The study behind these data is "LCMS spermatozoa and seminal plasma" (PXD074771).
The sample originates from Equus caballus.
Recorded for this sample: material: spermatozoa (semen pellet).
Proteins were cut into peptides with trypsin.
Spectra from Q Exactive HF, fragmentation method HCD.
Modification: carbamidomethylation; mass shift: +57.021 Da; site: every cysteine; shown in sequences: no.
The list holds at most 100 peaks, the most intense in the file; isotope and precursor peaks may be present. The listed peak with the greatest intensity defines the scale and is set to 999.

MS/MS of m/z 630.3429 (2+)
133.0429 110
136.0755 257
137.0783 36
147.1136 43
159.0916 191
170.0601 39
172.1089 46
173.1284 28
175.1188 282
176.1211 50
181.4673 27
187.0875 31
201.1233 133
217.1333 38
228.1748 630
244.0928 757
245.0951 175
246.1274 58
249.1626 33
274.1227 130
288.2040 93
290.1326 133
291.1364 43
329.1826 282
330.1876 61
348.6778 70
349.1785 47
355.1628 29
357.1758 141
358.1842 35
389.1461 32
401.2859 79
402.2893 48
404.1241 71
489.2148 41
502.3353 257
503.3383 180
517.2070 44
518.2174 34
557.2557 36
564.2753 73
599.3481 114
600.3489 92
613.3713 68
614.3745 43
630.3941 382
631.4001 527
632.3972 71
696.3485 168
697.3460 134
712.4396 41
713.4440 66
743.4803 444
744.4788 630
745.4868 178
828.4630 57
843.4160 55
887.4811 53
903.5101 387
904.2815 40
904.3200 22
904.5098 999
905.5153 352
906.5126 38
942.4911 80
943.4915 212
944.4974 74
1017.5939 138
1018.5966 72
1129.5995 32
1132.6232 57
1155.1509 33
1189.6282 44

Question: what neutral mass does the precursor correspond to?
The value is 1258.671 Da, the product of (m/z − 1.00728) and 2.

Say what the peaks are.
| m/z | ion |
|---|---|
| 175.1188 | y1 +R |
| 288.2040 | y2 +L |
| 401.2859 | y3 +L |
| 502.3353 | y4 +T |
| 743.4803 | y6 +LQ |
| 903.5101 | y7 +C |
| 244.0928 | b3 +AGD |
| 357.1758 | b4 +L |
| 517.2070 | b5 +C |
| 613.3713 | y5-NH3 |
| 329.1826 | a4 |
| 489.2148 | a5 |
| 389.1461 | int. DLC |
| 133.0429 | immonium C(cam) |
| 176.1211 | y1+i |
| 245.0951 | b3+i |
| 330.1876 | a4+i |
| 503.3383 | y4+i |
| 614.3745 | y5-NH3+i |

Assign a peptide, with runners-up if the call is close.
{"AGDLCLQTLLR": 0.99}

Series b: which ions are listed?
b3, b4 and b5.

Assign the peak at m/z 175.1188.
The signal at m/z 175.1188 is annotated y1: the last residue (R), charge 1+.

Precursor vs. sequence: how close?
Theoretical m/z 630.3425; mass error +0.7 ppm.

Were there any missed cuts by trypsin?
Missed cleavages: none.